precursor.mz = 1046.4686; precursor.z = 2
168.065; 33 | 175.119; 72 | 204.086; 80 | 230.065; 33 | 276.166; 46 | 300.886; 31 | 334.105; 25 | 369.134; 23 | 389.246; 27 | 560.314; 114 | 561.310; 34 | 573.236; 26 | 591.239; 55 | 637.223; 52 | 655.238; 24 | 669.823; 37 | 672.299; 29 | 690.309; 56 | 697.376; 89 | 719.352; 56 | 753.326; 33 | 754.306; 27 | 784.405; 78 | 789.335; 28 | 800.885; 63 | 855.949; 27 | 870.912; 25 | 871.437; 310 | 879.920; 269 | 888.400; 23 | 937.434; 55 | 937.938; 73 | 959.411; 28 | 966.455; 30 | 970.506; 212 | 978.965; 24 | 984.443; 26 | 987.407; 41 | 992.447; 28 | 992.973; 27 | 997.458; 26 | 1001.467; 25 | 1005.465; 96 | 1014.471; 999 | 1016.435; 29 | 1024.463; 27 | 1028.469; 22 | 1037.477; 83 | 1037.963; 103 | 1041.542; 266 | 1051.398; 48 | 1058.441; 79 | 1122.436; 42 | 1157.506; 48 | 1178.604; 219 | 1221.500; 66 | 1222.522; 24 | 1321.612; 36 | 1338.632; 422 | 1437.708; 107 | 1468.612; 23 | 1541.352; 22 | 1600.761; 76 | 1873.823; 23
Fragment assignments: y1 +R at 175.119; y2 +T at 276.166; y3 +I at 389.246; y5 +GN at 560.314; y6 +H at 697.376; y7 +S at 784.405; y8 +S at 871.437; y9 +V at 970.506; y10 +A at 1041.542; y11 +H at 1178.604; y17^2+ at 937.434; b7 at 753.326; b9 +C[+58.0055]H at 1051.398; b10 +A at 1122.436; b11 +V at 1221.500; b18^2+ at 959.411; y12-H2O at 1321.612; b6-NH3 at 637.223; b10-CH4SO at 1058.441; b11-CH4SO at 1157.506; p-CH4SO^2+ at 1014.471; p-NH3^2+ at 1037.963; y17^2+ iso1 at 937.938
Candidate: AM[+15.9949]NGTYVC[+58.0055]HAVSSHGNITR
Certainty: 0.90
Organism: Cricetulus griseus

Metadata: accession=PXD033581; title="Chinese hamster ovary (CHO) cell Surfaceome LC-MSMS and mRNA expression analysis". Taxon: Cricetulus griseus. Recorded for this sample: strain: CHO cells; material: cells; extract: cell surface capture N-glycopeptides (biotin hydrazide, streptavidin, PNGaseF release). Proteolysis: trypsin. The spectra were recorded on Q Exactive HF-X.